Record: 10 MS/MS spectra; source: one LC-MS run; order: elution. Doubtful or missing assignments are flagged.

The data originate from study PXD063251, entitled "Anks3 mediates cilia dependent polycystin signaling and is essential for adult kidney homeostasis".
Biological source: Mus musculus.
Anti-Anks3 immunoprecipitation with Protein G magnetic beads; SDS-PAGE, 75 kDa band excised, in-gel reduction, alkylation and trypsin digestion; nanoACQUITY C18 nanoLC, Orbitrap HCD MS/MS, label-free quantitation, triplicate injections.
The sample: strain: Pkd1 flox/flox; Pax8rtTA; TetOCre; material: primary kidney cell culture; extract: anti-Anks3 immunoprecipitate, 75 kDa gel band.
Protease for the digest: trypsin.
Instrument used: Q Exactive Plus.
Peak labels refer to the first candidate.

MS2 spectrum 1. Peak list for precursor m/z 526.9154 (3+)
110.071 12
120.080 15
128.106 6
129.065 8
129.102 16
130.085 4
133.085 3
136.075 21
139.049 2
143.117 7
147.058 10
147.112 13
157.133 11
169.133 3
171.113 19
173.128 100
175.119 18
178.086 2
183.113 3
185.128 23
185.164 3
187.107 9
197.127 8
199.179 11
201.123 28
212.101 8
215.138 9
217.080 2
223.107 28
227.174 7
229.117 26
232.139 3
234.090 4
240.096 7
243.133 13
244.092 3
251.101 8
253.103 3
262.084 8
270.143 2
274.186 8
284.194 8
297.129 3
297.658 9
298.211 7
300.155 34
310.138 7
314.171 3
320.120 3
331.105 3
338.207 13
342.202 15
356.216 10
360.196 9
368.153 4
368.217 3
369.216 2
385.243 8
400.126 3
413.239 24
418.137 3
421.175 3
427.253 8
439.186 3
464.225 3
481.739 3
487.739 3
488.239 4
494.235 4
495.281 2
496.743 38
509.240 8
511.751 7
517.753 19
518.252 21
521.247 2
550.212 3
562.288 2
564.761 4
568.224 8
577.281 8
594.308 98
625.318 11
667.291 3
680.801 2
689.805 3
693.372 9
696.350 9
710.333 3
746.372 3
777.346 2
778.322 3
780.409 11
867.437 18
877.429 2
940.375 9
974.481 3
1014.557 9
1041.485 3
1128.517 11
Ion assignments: 175.119 (y1), 232.139 (y2), 360.196 (y3), 594.308 (y5), 297.658 (y5 2+), 693.372 (y6), 780.409 (y7), 867.437 (y8), 1041.485 (y9), 521.247 (y9 2+), 1128.517 (y10), 564.761 (y10 2+), 689.805 (y12 2+), 201.123 (b2), 577.281 (y5-NH3), 680.801 (y12-H2O 2+), 183.113 (b2-H2O), 270.143 (b3-H2O), 173.128 (a2), 110.071 (imm(H)), 136.075 (imm(Y))
Peptide: SISYSC[Propionamide]SSVPHQGR
Reliability: strong

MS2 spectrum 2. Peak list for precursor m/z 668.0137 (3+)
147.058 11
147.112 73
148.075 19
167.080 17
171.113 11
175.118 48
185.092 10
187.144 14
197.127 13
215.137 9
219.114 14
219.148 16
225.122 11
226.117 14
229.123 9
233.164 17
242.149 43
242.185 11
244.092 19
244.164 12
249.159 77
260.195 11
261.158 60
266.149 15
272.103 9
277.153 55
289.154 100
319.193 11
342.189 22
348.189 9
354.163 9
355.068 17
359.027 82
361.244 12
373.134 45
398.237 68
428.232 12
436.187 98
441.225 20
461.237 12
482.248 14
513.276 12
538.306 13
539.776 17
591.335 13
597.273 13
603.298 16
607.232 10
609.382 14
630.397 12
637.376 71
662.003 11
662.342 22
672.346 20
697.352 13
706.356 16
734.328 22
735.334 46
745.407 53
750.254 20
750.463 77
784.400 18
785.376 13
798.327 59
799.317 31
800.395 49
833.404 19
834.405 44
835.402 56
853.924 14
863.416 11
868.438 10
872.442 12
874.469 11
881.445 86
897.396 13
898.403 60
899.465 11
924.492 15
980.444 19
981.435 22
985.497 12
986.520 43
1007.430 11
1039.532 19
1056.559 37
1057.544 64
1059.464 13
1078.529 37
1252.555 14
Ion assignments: 147.112 (y1), 260.195 (y2), 361.244 (y3), 591.335 (y5), 706.356 (y6), 835.402 (y7), 482.248 (y8 2+), 1078.529 (y9), 539.776 (y9 2+), 1252.555 (y10), 342.189 (b3), 538.306 (b5), 637.376 (b6), 319.193 (b6 2+), 750.463 (b7), 924.492 (b8), 1039.532 (b9), 242.185 (y2-H2O), 697.352 (b12-H2O 2+), 863.416 (b15-NH3 2+), 609.382 (a6), 662.003 (precursor-H2O 3+), 662.342 (precursor-NH3 3+)
Peptide: QGRPVVIC[Propionamide]DKEDTETIK
Reliability: strong

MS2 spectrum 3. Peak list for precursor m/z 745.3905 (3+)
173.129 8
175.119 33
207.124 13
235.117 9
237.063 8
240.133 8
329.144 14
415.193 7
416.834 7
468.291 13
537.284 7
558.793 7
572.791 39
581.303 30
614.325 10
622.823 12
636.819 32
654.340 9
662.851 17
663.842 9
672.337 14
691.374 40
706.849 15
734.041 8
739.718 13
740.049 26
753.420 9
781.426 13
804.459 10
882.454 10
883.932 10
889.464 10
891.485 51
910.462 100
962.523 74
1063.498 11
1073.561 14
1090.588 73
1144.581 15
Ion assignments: 175.119 (y1), 691.374 (y6), 804.459 (y7), 891.485 (y8), 962.523 (y9), 1090.588 (y10), 614.325 (y11 2+), 662.851 (y12 2+), 883.932 (y16 2+), 468.291 (b4), 781.426 (b7), 910.462 (b8), 1144.581 (b10), 572.791 (b10 2+), 636.819 (b11 2+), 672.337 (b12 2+), 1073.561 (y10-NH3), 537.284 (y10-NH3 2+), 654.340 (y12-NH3 2+), 706.849 (b13-H2O 2+), 753.420 (a7), 739.718 (precursor-NH3 3+), 207.124 (internal-PH-CO), 235.117 (internal-PH), 740.049 (precursor-NH3 3+ isotope)
Peptide: RTPLPSEEPHQASLSSTLQR
Reliability: very strong

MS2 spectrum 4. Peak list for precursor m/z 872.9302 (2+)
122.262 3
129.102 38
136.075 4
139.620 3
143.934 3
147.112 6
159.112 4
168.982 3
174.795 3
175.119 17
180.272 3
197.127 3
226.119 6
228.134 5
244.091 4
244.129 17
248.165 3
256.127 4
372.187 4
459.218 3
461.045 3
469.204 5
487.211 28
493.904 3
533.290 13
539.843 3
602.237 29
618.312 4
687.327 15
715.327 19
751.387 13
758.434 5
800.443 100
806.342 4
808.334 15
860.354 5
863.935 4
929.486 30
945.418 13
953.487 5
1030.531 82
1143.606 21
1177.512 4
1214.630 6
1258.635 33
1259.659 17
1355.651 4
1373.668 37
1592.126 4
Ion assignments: 175.119 (y1), 533.290 (y4), 800.443 (y7), 929.486 (y8), 1030.531 (y9), 1143.606 (y10), 1258.635 (y11), 1373.668 (y12), 687.327 (y12 2+), 751.387 (y13 2+), 244.091 (b3), 372.187 (b4), 487.211 (b5), 602.237 (b6), 715.327 (b7), 945.418 (b9), 1355.651 (y12-H2O), 469.204 (b5-H2O), 459.218 (a5), 863.935 (precursor-H2O 2+), 244.129 (internal-DK)
Peptide: AGDKDDITEPAVC[Propionamide]ALR
Reliability: moderate

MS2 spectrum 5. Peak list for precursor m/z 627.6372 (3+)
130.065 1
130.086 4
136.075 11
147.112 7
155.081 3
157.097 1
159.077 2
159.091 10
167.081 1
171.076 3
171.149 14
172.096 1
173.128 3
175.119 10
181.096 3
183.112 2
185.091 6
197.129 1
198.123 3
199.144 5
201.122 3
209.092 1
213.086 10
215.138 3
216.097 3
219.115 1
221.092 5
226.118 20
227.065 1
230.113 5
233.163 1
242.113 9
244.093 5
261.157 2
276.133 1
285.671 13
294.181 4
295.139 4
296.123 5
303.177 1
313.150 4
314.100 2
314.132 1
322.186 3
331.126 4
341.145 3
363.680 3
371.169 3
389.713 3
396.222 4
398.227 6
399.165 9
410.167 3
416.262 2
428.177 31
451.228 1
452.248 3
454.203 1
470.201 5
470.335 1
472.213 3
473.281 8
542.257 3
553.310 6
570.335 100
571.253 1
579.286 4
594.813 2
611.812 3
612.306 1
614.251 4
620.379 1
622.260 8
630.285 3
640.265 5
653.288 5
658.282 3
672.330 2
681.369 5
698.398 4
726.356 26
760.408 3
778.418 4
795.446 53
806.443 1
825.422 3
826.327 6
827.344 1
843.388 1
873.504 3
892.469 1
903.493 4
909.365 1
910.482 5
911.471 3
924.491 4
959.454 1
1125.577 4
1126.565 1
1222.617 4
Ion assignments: 175.119 (y1), 303.177 (y2), 416.262 (y3), 473.281 (y4), 570.335 (y5), 285.671 (y5 2+), 698.398 (y6), 795.446 (y7), 398.227 (y7 2+), 910.482 (y8), 1222.617 (y11), 611.812 (y11 2+), 159.077 (b2), 658.282 (b6), 553.310 (y5-NH3), 681.369 (y6-NH3), 778.418 (y7-NH3), 389.713 (y7-NH3 2+), 892.469 (y8-H2O), 242.113 (b3-H2O), 640.265 (b6-H2O), 630.285 (a6), 155.081 (internal-PG), 157.097 (internal-PS-CO), 167.081 (internal-PS-H2O), 185.091 (internal-PS), 198.123 (internal-PQ-CO), 213.086 (internal-PD), 216.097 (internal-SQ), 226.118 (internal-PQ), 244.093 (internal-QD), 295.139 (internal-PSQ-H2O), 296.123 (internal-TPD-H2O), 313.150 (internal-PSQ), 314.132 (internal-TPD), 331.126 (internal-SQD), 341.145 (internal-QDP), 371.169 (internal-WPS), 396.222 (internal-QPGL), 399.165 (internal-PDW), 428.177 (internal-PSQD), 653.288 (internal-PSQDPQ), 159.091 (imm(W))
Peptide: ASTPDWPSQDPQPGLQR isolated at M+1
Reliability: very strong

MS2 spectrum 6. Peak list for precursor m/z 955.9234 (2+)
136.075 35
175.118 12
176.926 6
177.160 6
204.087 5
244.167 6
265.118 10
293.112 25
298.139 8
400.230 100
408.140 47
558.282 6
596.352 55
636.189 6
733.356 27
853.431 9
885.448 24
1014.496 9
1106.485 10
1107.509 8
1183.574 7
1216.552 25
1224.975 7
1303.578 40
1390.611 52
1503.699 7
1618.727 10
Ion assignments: 175.118 (y1), 400.230 (y3), 596.352 (y5), 885.448 (y7), 1014.496 (y8), 1216.552 (y10), 1303.578 (y11), 1390.611 (y12), 1503.699 (y13), 1618.727 (y14), 293.112 (b2), 408.140 (b3), 265.118 (a2), 136.075 (imm(Y))
Peptide: YEDLSSSDESW[Oxidation]PVPQR
Reliability: moderate

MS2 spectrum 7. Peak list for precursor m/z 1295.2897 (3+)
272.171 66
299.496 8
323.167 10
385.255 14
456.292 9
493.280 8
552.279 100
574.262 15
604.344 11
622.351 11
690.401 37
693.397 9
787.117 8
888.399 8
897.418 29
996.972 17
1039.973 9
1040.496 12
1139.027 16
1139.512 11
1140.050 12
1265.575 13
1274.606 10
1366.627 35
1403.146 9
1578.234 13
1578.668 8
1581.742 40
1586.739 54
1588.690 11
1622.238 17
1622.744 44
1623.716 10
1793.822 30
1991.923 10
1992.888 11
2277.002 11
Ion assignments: 272.171 (y2), 385.255 (y3), 456.292 (y4), 690.401 (y6), 1581.742 (y15), 1793.822 (y17), 897.418 (y17 2+), 1991.923 (y19), 1039.973 (y20 2+), 1139.027 (y22 2+), 1366.627 (y27 2+), 1586.739 (y32 2+), 1622.238 (y33 2+), 888.399 (y17-H2O 2+), 1265.575 (y25-H2O 2+), 1578.234 (y32-NH3 2+), 622.351 (b7-H2O), 693.397 (b8-H2O), 1622.744 (y33 2+ isotope)
Peptide: TVVGPSVAPGNTAPSPSSPTSPTPDGTASSEMNNPHAIPR isolated at M+1
Reliability: strong

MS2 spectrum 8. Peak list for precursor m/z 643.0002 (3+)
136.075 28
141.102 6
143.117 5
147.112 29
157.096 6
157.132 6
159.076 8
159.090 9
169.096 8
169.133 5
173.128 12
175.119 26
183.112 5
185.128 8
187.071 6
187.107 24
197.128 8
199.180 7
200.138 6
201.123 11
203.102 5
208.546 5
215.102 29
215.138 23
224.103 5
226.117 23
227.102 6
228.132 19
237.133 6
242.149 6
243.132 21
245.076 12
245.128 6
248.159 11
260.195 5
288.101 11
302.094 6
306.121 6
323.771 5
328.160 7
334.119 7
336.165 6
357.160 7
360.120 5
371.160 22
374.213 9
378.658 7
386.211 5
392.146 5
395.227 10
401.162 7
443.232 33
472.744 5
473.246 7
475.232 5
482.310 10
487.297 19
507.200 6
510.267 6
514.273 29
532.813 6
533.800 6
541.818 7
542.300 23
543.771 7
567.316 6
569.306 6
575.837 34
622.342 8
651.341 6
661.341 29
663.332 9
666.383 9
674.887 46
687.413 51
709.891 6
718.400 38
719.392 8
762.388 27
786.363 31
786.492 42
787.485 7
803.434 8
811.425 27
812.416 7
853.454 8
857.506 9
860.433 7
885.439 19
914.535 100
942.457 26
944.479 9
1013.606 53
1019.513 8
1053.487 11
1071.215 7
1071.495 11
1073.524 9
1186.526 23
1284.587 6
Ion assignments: 175.119 (y1), 374.213 (y3), 487.297 (y4), 687.413 (y6), 914.535 (y8), 1013.606 (y9), 575.837 (y10 2+), 674.887 (y12 2+), 718.400 (y13 2+), 159.076 (b2), 567.316 (y10-NH3 2+), 709.891 (y13-NH3 2+), 288.101 (b3-H2O), 336.165 (internal-PTH), 159.090 (imm(W))
Peptide: GTM[Oxidation]WSPTHVQVTVLQAR
Reliability: strong
Close rivals: GTMW[Oxidation]SPTHVQVTVLQAR - very weak
These differ only in where the modification sits.

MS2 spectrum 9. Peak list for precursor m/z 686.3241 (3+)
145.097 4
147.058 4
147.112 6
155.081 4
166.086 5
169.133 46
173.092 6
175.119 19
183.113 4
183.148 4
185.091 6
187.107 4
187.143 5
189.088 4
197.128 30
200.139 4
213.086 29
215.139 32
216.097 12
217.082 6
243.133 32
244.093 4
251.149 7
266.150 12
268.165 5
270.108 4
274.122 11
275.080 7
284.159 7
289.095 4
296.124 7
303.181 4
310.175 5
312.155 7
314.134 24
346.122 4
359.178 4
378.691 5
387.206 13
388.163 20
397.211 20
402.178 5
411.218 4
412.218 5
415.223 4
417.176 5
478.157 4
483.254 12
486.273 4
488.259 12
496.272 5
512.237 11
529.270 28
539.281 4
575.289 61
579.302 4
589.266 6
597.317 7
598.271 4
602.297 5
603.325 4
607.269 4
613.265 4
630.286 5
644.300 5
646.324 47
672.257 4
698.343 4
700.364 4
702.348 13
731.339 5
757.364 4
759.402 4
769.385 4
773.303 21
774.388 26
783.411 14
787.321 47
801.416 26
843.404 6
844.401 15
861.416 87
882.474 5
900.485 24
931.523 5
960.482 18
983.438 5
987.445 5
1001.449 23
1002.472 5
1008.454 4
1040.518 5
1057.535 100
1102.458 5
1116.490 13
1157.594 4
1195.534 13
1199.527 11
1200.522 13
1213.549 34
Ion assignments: 147.112 (y1), 310.175 (y2), 397.211 (y3), 512.237 (y4), 787.321 (y6), 1001.449 (y8), 1116.490 (y9), 1213.549 (y10), 607.269 (y10 2+), 243.133 (b2), 630.286 (b5), 983.438 (y8-H2O), 1195.534 (y10-H2O), 598.271 (y10-H2O 2+), 613.265 (b5-NH3), 215.139 (a2), 602.297 (a5), 296.124 (internal-TPD-H2O), 314.134 (internal-TPD), 388.163 (internal-IC[Carbamidomethyl]N), 478.157 (internal-TC[Propionamide]DS)
Peptide: LEIC[Carbamidomethyl]NLTPDTLTC[Propionamide]DSYK
Reliability: moderate

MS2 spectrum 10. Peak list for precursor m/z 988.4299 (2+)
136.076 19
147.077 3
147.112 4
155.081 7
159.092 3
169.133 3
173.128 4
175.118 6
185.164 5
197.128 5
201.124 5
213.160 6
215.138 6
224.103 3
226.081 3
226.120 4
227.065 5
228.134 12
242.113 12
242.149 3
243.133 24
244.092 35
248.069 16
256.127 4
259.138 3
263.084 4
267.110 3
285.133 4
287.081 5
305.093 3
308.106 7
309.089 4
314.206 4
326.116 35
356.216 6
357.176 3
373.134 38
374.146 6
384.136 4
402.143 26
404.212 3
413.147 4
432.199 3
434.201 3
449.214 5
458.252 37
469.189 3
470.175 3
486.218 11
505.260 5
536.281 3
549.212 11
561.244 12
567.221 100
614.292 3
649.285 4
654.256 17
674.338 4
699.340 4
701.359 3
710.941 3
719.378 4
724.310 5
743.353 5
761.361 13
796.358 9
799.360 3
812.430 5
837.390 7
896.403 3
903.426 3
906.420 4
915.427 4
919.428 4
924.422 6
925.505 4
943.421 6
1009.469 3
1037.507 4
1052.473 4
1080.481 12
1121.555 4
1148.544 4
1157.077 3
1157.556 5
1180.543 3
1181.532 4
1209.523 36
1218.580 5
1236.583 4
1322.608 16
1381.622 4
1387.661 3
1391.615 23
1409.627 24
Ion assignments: 326.116 (y2), 413.147 (y3), 470.175 (y4), 567.221 (y5), 654.256 (y6), 244.092 (b2), 373.134 (b3), 486.218 (b4), 649.285 (b5), 796.358 (b6), 943.421 (b7), 1080.481 (b8), 1209.523 (b9), 1322.608 (b10), 1409.627 (b11), 308.106 (y2-H2O), 549.212 (y5-H2O), 226.081 (b2-H2O), 227.065 (b2-NH3), 469.189 (b4-NH3), 1391.615 (b11-H2O), 915.427 (a7), 1181.532 (a9), 155.081 (internal-PG), 173.128 (internal-LS-CO), 201.124 (internal-LS), 215.138 (internal-EL-CO), 224.103 (internal-SPG-H2O), 242.113 (internal-SPG), 243.133 (internal-EL), 248.069 (internal-SC[Carbamidomethyl]), 267.110 (internal-HE), 285.133 (internal-FH), 287.081 (internal-GSC[Carbamidomethyl]-H2O), 305.093 (internal-GSC[Carbamidomethyl]), 402.143 (internal-PGSC[Carbamidomethyl]), 561.244 (internal-FFHE), 136.076 (imm(Y))
Peptide: DQELYFFHELSPGSC[Carbamidomethyl]F
Reliability: very strong